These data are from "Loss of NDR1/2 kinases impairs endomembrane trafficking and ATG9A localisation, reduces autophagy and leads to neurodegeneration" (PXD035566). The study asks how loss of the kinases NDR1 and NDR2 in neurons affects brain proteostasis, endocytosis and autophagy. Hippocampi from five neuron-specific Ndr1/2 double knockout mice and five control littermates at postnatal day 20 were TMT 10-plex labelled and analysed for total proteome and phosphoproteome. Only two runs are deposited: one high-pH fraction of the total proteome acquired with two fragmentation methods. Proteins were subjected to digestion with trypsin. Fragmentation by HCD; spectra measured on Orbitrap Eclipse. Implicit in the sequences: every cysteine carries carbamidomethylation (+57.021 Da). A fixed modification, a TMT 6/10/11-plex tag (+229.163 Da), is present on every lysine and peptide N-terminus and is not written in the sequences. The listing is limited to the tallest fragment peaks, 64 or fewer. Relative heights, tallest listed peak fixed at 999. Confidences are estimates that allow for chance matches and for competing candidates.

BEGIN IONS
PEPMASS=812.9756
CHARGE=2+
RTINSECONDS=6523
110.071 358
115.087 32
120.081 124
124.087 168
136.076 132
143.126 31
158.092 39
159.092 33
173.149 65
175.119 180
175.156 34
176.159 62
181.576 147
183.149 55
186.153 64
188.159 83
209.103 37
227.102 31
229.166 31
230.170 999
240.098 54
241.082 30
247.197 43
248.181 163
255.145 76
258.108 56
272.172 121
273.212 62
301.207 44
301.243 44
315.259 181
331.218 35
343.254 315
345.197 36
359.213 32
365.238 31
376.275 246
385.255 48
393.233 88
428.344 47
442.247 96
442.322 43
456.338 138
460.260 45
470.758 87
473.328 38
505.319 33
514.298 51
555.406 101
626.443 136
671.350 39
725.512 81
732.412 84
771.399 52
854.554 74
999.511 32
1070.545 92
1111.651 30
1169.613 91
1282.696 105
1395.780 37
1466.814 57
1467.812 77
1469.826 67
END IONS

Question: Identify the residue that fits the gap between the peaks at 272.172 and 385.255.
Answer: Measured gap 113.083 versus residue mass 113.084: a match to leucine or isoleucine (L/I).

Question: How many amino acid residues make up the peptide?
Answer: Peptide length = 12 residues.

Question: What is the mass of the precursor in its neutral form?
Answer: 1623.937 Da; that is (m/z − 1.00728) times 2.

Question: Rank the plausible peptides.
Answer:
1. LIVAVEQEEIPR | very high, 99%

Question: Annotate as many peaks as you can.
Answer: 230.170 cleaved tag; 343.254 b1; 315.259 a1; 175.119 y1; 456.338 b2; 626.443 b4; 272.172 y2; 1282.696 y11; 555.406 b3; 1070.545 y9; 1169.613 y10; 725.512 b5; 255.145 y2-NH3; 854.554 b6; 771.399 y6; 514.298 y4; 385.255 y3; 428.344 a2; 158.092 y1-NH3; 999.511 y8; 1111.651 b8

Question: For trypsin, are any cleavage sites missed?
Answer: No.

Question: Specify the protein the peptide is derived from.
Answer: L-2-hydroxyglutarate dehydrogenase, mitochondrial (L2hgdh, Q91YP0), residues 138 to 149.